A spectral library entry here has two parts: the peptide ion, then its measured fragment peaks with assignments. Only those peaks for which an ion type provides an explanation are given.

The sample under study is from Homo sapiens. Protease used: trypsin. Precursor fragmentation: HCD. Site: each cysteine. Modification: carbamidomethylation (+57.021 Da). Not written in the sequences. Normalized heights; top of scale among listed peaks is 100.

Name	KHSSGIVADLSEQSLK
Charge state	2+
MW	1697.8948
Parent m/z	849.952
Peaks
110.071,7 Imm-H
129.102,11 y1-H2O+
147.112,8 y1+
225.097,10 HS internal
248.148,5 b2-H2O+
266.161,38 b2+
347.225,7 y3+
610.328,9 b6+
691.370,28 y6+
709.393,21 b7+
711.845,7 b14-NH3++
776.899,45 b15++
785.904,100 y15++
804.441,10 y7+
840.948,36 prec-H2O++
841.453,46 prec-NH3++
990.501,22 y9+
1089.581,33 y10+
1346.723,19 y13+
1433.748,72 y14+
Estimated confidence: confident, 99%

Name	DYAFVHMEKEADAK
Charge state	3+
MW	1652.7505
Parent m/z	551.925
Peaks
102.055,3 Imm-E
110.072,31 Imm-H
120.081,19 Imm-F
129.102,34 y1-H2O+
130.086,12 y1-NH3+
136.076,39 Imm-Y
147.113,16 y1+
191.118,11 AF-CO internal
200.140,6 y2-H2O+
201.124,4 y2-NH3+
218.150,27 y2+
219.113,9 AF internal
237.135,6 VH internal
251.103,100 a2+
261.087,3 b2-H2O+
269.106,8 HM internal
279.098,14 b2+
333.177,3 y3+
350.134,5 b3+
384.203,4 FVH internal
404.215,4 y4+
455.240,4 AFVH internal
515.247,4 y5-H2O+
529.751,14 y9++
533.257,4 y5+
579.285,4 y10++
661.354,5 y6+
715.325,3 b6-H2O+
790.393,6 y7+
921.435,13 y8+
1058.491,6 y9+
Estimated confidence: confident, 99%

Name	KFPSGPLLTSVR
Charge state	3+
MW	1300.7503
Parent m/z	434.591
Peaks
112.087,3 Imm-R-NH3
120.081,23 Imm-F
157.097,3 PS-CO internal
158.092,7 y1-NH3+
159.113,3 SV-CO internal
175.119,35 y1+
183.149,8 PL-CO internal
185.092,3 PS internal
187.107,7 SV internal
187.143,5 LT-CO internal
211.144,4 PL internal
215.139,3 LT internal
224.103,3 PSG-H2O internal
242.113,9 PSG internal
257.160,6 y2-NH3+
274.187,5 y2+
298.663,5 b6-H2O++
307.669,8 b6++
344.193,4 y3-NH3+
361.218,28 y3+
389.180,4 FPSG internal
444.258,3 y4-H2O+
445.239,3 y4-NH3+
452.250,15 PSGPL internal
462.266,100 y4+
489.280,5 a5+
499.264,7 b5-H2O+
500.249,11 b5-NH3+
517.275,57 b5+
557.338,12 y5-H2O+
575.350,60 y5+
614.329,4 b6+
670.423,6 y6-H2O+
688.437,13 y6+
699.416,9 a7+
709.403,5 b7-H2O+
710.388,6 b7-NH3+
727.411,26 b7+
824.491,3 y8-H2O+
911.527,5 y9-H2O+
Estimated confidence: confident, 99%

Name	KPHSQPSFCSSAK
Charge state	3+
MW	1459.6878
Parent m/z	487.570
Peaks
101.071,11 Imm-Q
110.072,37 Imm-H
120.081,53 Imm-F
129.102,100 y1-H2O+
130.086,15 y1-NH3+
133.043,17 Imm-C(cam)
147.113,22 y1+
157.097,13 PS-CO internal
167.081,6 PS-H2O internal
185.092,13 PS internal
209.128,9 b2-NH3+
216.097,8 SQ internal
216.621,7 b4-H2O++
218.149,10 y2+
225.098,19 HS internal
225.626,14 b4++
226.155,27 b2+
235.119,30 PH internal
280.650,10 b5-H2O++
281.142,21 b5-NH3++
289.655,14 b5++
305.181,16 y3+
308.107,8 FC internal
338.181,11 b6++
345.204,15 b3-H2O+
353.155,9 HSQ internal
363.214,11 b3+
372.693,10 b7-H2O++
381.697,7 b7++
392.214,37 y4+
442.202,33 y8++
450.208,8 PHSQ internal
552.244,58 y5+
560.292,13 b5-H2O+
561.280,19 b5-NH3+
578.305,31 b5+
699.313,70 y6+
768.333,7 y7-H2O+
786.344,52 y7+
883.397,43 y8+
Estimated confidence: confident, 99%

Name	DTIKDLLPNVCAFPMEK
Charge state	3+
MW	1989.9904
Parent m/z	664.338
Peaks
120.081,16 Imm-F
129.102,20 y1-H2O+
130.086,8 y1-NH3+
133.043,11 Imm-C(cam)
147.113,10 y1+
184.108,8 PN-CO internal
189.087,5 a2+
201.105,4 PM-CO internal
204.079,6 CA-CO internal
212.103,62 PN internal
217.082,7 b2+
229.100,8 PM internal
229.119,4 DL internal
232.075,8 CA internal
244.129,6 KD internal
258.145,13 y2-H2O+
276.155,15 y2+
311.171,26 PNV internal
312.152,10 b3-H2O+
342.201,6 DLL internal
357.213,10 IKD internal
358.142,20 PME internal
379.145,7 CAF internal
407.195,8 y3+
458.260,4 b4+
470.297,35 IKDL internal
471.201,4 PNVC internal
486.237,7 y4-H2O+
504.249,100 y4+
555.272,6 b5-H2O+
573.288,19 b5+
588.265,4 y10-NH3++
596.776,12 y10++
633.308,6 y5-H2O+
651.317,33 y5+
658.378,5 a6+
668.364,5 b6-H2O+
686.371,37 b6+
689.303,4 PNVCAF internal
722.353,37 y6+
771.458,8 a7+
781.444,10 b7-H2O+
799.455,59 b7+
882.381,48 y7+
981.450,17 y8+
1010.545,19 b9+
1095.500,8 y9+
1192.557,6 y10+
Estimated confidence: confident, 99%

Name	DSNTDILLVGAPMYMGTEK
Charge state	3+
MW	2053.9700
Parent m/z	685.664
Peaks
129.102,11 y1-H2O+
130.086,7 y1-NH3+
136.076,7 Imm-Y
147.113,14 y1+
157.097,12 VG internal
175.071,13 a2+
199.180,8 IL-CO internal
201.106,20 PM-CO internal
203.066,8 b2+
216.097,6 NT internal
227.175,10 IL internal
229.100,16 PM internal
258.145,6 y2-H2O+
270.182,5 LVG internal
330.165,5 TDI internal
331.126,5 NTD internal
342.202,7 DIL internal
377.204,6 y3+
392.164,12 PMY internal
400.145,5 b4-H2O+
416.213,6 y4-H2O+
418.156,9 b4+
434.224,19 y4+
478.714,56 y8++
515.171,7 b5-H2O+
533.184,12 b5+
565.266,21 y5+
628.255,10 b6-H2O+
629.245,10 b6-NH3+
646.266,19 b6+
728.328,39 y6+
741.340,14 b7-H2O+
742.329,17 b7-NH3+
759.351,33 b7+
854.424,11 b8-H2O+
855.414,13 b8-NH3+
859.368,22 y7+
872.434,22 b8+
938.406,7 y8-H2O+
956.420,100 y8+
1027.459,8 y9+
1084.479,45 y10+
1183.547,12 y11+
Estimated confidence: confident, 99%